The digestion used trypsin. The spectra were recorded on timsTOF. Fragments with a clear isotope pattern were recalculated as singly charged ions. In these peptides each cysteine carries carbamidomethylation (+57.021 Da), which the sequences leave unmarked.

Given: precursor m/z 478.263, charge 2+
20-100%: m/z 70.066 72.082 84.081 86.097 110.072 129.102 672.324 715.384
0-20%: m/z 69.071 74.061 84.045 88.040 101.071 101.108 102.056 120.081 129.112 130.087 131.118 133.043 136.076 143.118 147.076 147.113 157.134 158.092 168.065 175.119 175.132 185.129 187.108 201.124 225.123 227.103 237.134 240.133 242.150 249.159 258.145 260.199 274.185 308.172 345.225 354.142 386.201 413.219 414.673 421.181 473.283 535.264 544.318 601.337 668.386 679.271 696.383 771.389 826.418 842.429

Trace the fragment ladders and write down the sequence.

A neutral mass of 954.511 Da follows from the precursor at m/z 478.263 with charge 2+.

The y series is read from the C-terminus and starts from water plus a proton (19.018):
y1 175.119: +156.101 = R
y2 274.185: +99.066 = V
y4 535.264: +261.079 = maybe C(+57.02) + T, or M(+15.99) + N; order not shown
y5 672.324: +137.060 = H
y6 771.389: +99.065 = V
y7 842.429: +71.040 = A
From the last y ion to the intact peptide (MH+): 113.09 = L/I

These singly charged ions give only part of the sequence: LAVH(261.079 Da)VR. Leu and Ile weigh the same, so both are written L.

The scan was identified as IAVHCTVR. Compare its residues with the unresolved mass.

261.079 = C[Carbamidomethyl]T (calculated 261.078)
The whole peptide comes to 954.507 Da, against 954.511 measured.

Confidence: good, 90%
Explained peaks:
- 175.119: y1
- 274.185: y2
- 535.264: y4
- 672.324: y5
- 771.389: y6
- 386.201: y6²⁺
- 842.429: y7
- 185.129: b2
- 158.092: y1-NH3
- 157.134: a2
- 201.124: internal TV
- 237.134: internal VH
- 308.172: internal AVH
- 72.082: imm. V
- 74.061: imm. T
- 86.097: imm. L/I
- 110.072: imm. H
- 133.043: imm. C(cam)